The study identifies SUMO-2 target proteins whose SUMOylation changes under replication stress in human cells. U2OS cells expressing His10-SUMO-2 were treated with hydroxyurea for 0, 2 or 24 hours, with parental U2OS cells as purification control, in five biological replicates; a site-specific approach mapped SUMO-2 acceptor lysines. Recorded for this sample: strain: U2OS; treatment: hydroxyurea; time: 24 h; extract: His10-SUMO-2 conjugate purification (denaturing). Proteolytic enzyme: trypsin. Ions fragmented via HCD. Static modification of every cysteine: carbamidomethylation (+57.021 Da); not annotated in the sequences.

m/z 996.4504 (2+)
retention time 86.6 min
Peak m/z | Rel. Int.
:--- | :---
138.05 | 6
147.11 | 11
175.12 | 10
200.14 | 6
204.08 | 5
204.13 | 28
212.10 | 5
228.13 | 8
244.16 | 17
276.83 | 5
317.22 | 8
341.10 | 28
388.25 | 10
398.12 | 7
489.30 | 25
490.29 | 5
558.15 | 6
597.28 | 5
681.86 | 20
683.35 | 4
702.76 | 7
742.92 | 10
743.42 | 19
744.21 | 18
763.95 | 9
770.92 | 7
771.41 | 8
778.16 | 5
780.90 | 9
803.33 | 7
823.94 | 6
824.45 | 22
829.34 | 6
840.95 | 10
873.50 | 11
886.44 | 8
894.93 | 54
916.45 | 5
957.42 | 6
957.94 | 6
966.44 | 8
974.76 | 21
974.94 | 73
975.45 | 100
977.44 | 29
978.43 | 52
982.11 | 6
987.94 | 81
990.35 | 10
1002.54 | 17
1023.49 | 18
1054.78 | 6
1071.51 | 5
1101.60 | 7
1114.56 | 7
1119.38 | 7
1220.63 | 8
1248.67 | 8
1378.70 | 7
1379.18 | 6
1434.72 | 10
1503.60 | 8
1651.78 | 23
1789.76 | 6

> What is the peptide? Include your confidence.
[Carbamyl]-CHGCGEFVEGEVVTALGK
P(correct): 0.99

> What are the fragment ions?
[(147.11, "y1"), (204.13, "y2"), (317.22, "y3"), (388.25, "y4"), (489.30, "y5"), (873.50, "y9"), (1002.54, "y10"), (1101.60, "y11"), (1248.67, "y12"), (1434.72, "y14"), (1651.78, "y16"), (894.93, "y17 2+"), (341.10, "b2"), (398.12, "b3"), (558.15, "b4"), (744.21, "b6"), (990.35, "b8"), (1119.38, "b9"), (702.76, "b12 2+"), (1503.60, "b13"), (829.34, "b15-H2O 2+"), (987.94, "parent-NH3 2+")]

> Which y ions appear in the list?
y1, y2, y3, y4, y5, y9, y10, y11, y12, y14, y16 and y17.

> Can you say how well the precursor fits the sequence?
-0.7 ppm, based on a calculated m/z of 996.4511.

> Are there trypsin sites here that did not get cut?
None present.